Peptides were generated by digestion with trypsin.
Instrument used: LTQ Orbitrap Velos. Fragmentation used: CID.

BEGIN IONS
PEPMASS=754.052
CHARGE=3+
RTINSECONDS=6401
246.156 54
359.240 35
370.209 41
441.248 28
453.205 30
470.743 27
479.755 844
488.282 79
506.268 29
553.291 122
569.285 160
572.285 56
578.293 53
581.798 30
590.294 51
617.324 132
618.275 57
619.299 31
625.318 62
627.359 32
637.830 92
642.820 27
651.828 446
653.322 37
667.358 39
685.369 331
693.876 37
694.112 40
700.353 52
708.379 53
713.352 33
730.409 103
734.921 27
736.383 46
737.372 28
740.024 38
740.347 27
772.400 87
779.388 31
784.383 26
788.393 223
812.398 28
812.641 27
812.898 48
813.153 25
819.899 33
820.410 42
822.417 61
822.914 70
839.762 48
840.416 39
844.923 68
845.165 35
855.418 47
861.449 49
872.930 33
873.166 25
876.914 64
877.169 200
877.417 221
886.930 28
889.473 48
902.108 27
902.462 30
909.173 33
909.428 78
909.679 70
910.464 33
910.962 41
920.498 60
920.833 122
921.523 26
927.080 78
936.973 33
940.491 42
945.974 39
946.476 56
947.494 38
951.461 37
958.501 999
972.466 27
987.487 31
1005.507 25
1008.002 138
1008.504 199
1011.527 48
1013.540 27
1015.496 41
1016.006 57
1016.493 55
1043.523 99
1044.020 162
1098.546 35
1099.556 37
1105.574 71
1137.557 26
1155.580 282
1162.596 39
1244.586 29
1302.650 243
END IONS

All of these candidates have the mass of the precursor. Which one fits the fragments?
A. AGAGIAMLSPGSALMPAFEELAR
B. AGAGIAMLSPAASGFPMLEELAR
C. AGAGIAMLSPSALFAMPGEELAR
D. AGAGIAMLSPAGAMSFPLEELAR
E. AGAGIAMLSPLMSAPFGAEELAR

AGAGIAMLSPAASGFPMLEELAR, listed as B. Matched b and y ions stand at 13 for A, 25 for B, 13 for C, 15 for D and 13 for E.

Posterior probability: 99%
Peaks accounted for:
  246.156 y2
  359.240 y3
  370.209 b5
  441.248 b6
  479.755 y8^2
  488.282 y4
  553.291 y9^2
  572.285 b7
  581.798 y10^2
  617.324 y5
  625.318 y11^2
  651.828 y12-18^2
  667.358 b8-18
  685.369 b8
  713.352 int. PMLEEL
  730.409 y6
  772.400 b9
  779.388 y15-18^2
  788.393 y15^2
  861.449 y7
  910.464 y17^2
  910.962 y17^2 iso1
  936.973 y18-18^2
  940.491 b11
  945.974 y18^2
  946.476 y18^2 iso1
  958.501 y8
  1011.527 b12
  1105.574 y9
  1155.580 b14
  1162.596 y10
  1302.650 b15